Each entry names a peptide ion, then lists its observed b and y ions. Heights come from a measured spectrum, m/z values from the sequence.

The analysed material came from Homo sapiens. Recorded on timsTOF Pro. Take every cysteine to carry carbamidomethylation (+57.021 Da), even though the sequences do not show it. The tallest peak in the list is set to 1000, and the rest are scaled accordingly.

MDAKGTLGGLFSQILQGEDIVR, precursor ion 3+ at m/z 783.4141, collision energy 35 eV
472.747[1000] = b10^2
546.281[90] = b11^2
589.797[639] = b12^2
604.276[738] = b6
629.344[983] = y11^2
631.341[861] = y5
653.827[656] = b13^2
688.362[812] = y6
710.369[672] = b14^2
717.360[467] = b7
774.381[565] = b8
816.421[558] = y7
816.441[418] = y15^2
831.403[565] = b9
929.505[721] = y8
944.487[631] = b10
981.485[320] = b19^2
1042.589[385] = y9
1091.555[254] = b11
1170.648[287] = y10
1178.587[197] = b12
1257.680[410] = y11
1306.646[74] = b13
1419.730[303] = b14

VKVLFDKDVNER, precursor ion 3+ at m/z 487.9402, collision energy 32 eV
228.171[699] = b2
418.204[758] = y3
511.749[1000] = y8^2
632.300[896] = y5
760.395[418] = y6
875.422[235] = y7
1022.490[582] = y8
1135.574[412] = y9

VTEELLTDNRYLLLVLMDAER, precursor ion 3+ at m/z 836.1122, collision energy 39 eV
330.166[600] = b3
459.209[608] = b4
490.226[654] = y4
572.293[285] = b5
586.301[385] = b10^2
621.266[562] = y5
667.833[854] = b11^2
685.377[415] = b6
734.350[669] = y6
780.917[931] = b13^2
803.443[708] = y13^2
833.419[662] = y7
837.459[569] = b14^2
911.480[1000] = y15^2
946.503[446] = y8
968.022[892] = y16^2
1024.564[323] = y17^2
1059.587[238] = y9
1089.085[646] = y18^2
1153.607[485] = y19^2
1334.659[177] = b11

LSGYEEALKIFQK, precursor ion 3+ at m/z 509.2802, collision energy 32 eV
258.145[727] = b3
275.171[986] = y2
422.240[1000] = y3
535.324[238] = y4
663.419[378] = y5
750.330[776] = b7
776.503[350] = y6
847.540[231] = y7
976.583[126] = y8
991.509[168] = b9
1104.594[161] = b10

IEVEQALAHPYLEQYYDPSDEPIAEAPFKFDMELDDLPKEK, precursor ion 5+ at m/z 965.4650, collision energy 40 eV
243.134[1000] = b2
501.303[211] = y4
599.304[406] = b5
614.387[430] = y5
670.341[570] = b6
747.385[820] = b13^2
811.415[836] = b14^2
854.462[773] = b8
892.946[445] = b15^2
957.525[430] = y8
991.521[648] = b9
1026.503[531] = y17^2
1031.991[484] = b17^2
1062.022[492] = y18^2
1086.568[688] = y9
1118.564[508] = y19^2
1167.090[438] = y20^2

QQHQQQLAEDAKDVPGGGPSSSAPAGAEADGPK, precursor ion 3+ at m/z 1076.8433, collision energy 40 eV
891.443[478] = b7
915.940[419] = b17^2
976.471[400] = y22^2
1011.990[536] = y23^2
1091.523[548] = b9
1244.575[1000] = y14
1277.587[600] = b11
1307.118[548] = b27^2
1341.628[432] = y15

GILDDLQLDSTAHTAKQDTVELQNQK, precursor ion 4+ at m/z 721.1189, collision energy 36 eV
389.214[414] = y3
630.357[565] = y5
665.852[232] = y11^2
759.400[515] = y6
820.424[858] = y14^2
858.468[333] = y7
906.466[586] = y16^2
949.982[1000] = y17^2
1007.495[828] = y18^2
1064.037[667] = y19^2
1128.067[414] = y20^2

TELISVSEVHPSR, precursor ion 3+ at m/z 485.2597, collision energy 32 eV
231.098[514] = b2
359.204[1000] = y3
406.206[464] = y7^2
455.741[252] = y8^2
496.263[338] = y4
499.257[347] = y9^2
555.799[423] = y10^2
595.331[689] = y5
612.341[428] = y11^2
724.374[239] = y6
811.406[522] = y7
910.474[473] = y8
997.506[225] = y9

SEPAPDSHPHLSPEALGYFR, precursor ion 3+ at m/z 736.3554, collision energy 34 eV
655.356[626] = y5
911.947[934] = y16^2
947.466[1000] = y17^2
952.489[494] = y8
995.992[648] = y18^2
1386.716[385] = y12

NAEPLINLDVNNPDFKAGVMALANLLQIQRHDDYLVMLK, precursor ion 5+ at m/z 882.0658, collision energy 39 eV
260.197[774] = y2
315.130[833] = b3
391.237[735] = y3
412.183[1000] = b4
603.390[882] = y5
752.394[657] = b7
829.938[618] = y13^2
943.022[510] = y15^2
980.505[529] = b9
1000.043[833] = y16^2
1092.104[882] = y18^2

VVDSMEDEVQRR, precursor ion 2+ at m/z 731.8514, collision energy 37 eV
314.171[587] = b3
687.390[850] = y5
776.313[788] = b7
931.459[1000] = y7
1132.483[1000] = b10

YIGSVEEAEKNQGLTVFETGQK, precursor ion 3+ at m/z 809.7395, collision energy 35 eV
275.171[608] = y2
421.208[510] = b4
433.241[371] = y4
455.237[769] = y8^2
520.277[1000] = b5
562.283[608] = y5
649.319[713] = b6
661.341[510] = y12^2
674.823[804] = b12^2
703.333[406] = b13^2
709.352[455] = y6
759.875[448] = b14^2
778.362[406] = b7
808.420[818] = y7
810.399[867] = b15^2
825.428[776] = y15^2
849.399[322] = b8
889.950[371] = y16^2
909.468[434] = y8
954.471[811] = y17^2
978.441[455] = b9
1004.005[482] = y18^2
1022.552[63] = y9
1076.032[644] = y20^2
1077.023[748] = b20^2
1079.573[524] = y10
1141.053[573] = b21^2
1518.743[392] = b14

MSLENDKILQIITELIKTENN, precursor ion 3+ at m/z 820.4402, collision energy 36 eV
247.104[369] = y2
461.206[528] = b4
477.194[386] = y4
522.773[566] = b9^2
531.277[365] = y9^2
575.249[318] = b5
586.803[1000] = b10^2
587.819[240] = y10^2
605.289[923] = y5
643.345[798] = b11^2
644.361[421] = y11^2
690.276[361] = b6
699.887[335] = b12^2
718.373[961] = y6
750.411[871] = b13^2
764.933[549] = y13^2
814.932[326] = b14^2
818.371[245] = b7
831.457[957] = y7
871.474[369] = b15^2
928.016[215] = b16^2
931.455[339] = b8
943.036[133] = y16^2
960.500[438] = y8
992.063[197] = b17^2
1000.057[386] = y17^2
1042.587[103] = b18^2
1044.539[318] = b9
1061.547[451] = y9
1064.578[356] = y18^2
1107.109[176] = b19^2
1121.120[275] = y19^2
1164.130[335] = b20^2
1164.636[313] = y20^2
1172.598[326] = b10
1174.631[494] = y10
1285.682[185] = b11
1287.715[288] = y11
1398.766[155] = b12

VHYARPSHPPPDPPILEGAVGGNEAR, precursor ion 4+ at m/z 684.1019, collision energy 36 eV
489.242[549] = y4
523.270[631] = b9^2
546.263[680] = y5
571.796[484] = b10^2
603.284[565] = y6
627.336[672] = b5
677.836[1000] = b12^2
702.353[312] = y7
726.363[853] = b13^2
773.390[713] = y8
811.421[451] = b7
830.411[812] = y9
831.431[558] = b15^2
887.973[705] = b16^2
948.480[500] = b8
959.454[615] = y10
1016.524[812] = b19^2
1072.538[459] = y11
1142.585[508] = b10
1354.665[188] = b12